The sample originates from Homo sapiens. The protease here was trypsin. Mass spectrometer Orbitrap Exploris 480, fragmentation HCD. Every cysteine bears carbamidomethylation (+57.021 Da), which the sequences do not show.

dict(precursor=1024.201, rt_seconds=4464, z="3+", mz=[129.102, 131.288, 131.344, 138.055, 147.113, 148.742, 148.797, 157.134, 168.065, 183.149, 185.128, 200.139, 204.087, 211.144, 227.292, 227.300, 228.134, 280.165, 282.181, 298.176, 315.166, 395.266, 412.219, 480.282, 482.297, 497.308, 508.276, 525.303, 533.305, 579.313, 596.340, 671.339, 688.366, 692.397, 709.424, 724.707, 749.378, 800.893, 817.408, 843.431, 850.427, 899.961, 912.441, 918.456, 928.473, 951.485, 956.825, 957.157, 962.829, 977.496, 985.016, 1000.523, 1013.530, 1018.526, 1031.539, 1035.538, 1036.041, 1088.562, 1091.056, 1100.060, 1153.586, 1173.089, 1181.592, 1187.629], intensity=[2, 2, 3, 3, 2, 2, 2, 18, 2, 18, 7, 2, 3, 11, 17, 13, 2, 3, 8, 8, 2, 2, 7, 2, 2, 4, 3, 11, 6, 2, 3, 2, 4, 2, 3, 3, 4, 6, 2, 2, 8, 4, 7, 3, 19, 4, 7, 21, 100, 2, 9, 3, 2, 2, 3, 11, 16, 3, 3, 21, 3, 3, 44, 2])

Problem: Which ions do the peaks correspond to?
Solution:
m/z 147.113: y1 +K
m/z 533.305: y4 +RTE
m/z 749.378: y6 +TD
m/z 912.441: y7 +Y
m/z 1153.586: y9 +QL
m/z 800.893: y14^2
m/z 850.427: y15^2 +V
m/z 899.961: y16^2 +V
m/z 928.473: y17^2 +G
m/z 985.016: y18^2 +L
m/z 1035.538: y19^2 +T
m/z 1100.060: y20^2 +E
m/z 1181.592: y21^2 +Y
m/z 962.829: y26^3
m/z 1000.523: y27^3 +L
m/z 185.128: b2 +AL
m/z 282.181: b3 +P
m/z 395.266: b4 +L
m/z 482.297: b5 +S
m/z 596.340: b6 +N
m/z 709.424: b7 +L
m/z 129.102: y1-H2O
m/z 1091.056: y20-H2O^2
m/z 1173.089: y21-NH3^2
m/z 579.313: b6-NH3
m/z 692.397: b7-NH3
m/z 157.134: a2
m/z 1018.526: parent-NH3^3
m/z 280.165: int PLS-H2O
m/z 298.176: int PLS
m/z 315.166: int LSN
m/z 412.219: int PLSN
m/z 525.303: int PLSNL
m/z 688.366: int PLSNLY
m/z 1036.041: y19^2 iso1

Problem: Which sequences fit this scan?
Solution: ALPLSNLYETLGVVGSTTTQLYTDRTEK (99%)